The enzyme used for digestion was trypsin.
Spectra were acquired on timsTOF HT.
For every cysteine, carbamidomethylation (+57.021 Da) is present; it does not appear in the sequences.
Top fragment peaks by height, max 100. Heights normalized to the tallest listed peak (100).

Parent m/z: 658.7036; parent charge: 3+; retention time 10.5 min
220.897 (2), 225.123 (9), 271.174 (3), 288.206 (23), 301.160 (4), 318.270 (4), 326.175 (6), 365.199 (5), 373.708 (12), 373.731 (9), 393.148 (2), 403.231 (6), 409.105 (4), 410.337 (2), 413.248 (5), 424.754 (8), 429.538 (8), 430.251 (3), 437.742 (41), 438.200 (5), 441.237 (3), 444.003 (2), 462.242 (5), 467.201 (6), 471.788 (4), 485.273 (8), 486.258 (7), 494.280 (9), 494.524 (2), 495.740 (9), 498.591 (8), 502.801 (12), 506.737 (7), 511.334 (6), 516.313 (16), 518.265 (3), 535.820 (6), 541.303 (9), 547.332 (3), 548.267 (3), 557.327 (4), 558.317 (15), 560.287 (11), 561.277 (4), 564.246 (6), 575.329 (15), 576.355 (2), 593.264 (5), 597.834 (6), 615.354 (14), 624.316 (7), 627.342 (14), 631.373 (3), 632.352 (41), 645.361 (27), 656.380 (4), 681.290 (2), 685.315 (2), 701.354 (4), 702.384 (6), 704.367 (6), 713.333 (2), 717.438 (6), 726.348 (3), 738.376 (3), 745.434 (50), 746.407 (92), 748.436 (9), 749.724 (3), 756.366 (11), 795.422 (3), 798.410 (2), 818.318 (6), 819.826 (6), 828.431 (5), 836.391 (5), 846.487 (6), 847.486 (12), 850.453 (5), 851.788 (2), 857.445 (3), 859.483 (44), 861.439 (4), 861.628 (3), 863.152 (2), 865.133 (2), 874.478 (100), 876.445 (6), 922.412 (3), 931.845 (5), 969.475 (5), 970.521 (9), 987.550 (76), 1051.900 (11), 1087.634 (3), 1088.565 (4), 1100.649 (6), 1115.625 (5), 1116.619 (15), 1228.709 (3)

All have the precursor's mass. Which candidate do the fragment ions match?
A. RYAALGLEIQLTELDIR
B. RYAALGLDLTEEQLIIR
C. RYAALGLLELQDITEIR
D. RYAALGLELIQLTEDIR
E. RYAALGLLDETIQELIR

A fits best.

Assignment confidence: confident
Peak labels: 874.48 -> b(8) | 746.41 -> y(6) | 987.55 -> b(9) | 745.43 -> b(7) | 859.48 -> y(7) | 632.35 -> b(6) | 437.74 -> b(8)^2 | 645.36 -> y(5) | 288.21 -> y(2) | 516.31 -> y(4) | 558.32 -> b(10)^2 | 575.33 -> b(5) | 627.34 -> y(5)-H2O | 373.71 -> y(6)^2 | 748.44 -> y(13)-NH3^2 | 970.52 -> b(9)-NH3 | 494.28 -> b(9)^2 | 485.27 -> b(9)-H2O^2 | 403.23 -> y(3) | 846.49 -> a(8) | 1100.65 -> y(9) | 717.44 -> a(7) | 1115.63 -> b(10) | 462.24 -> b(4) | 365.20 -> y(6)-NH3^2 | 656.38 -> b(12)-H2O^2 | 557.33 -> b(5)-H2O | 547.33 -> a(5) | 857.45 -> b(8)-NH3 | 1228.71 -> b(11) | 271.17 -> y(2)-NH3 | 430.25 -> y(7)^2 | 1087.63 -> a(10)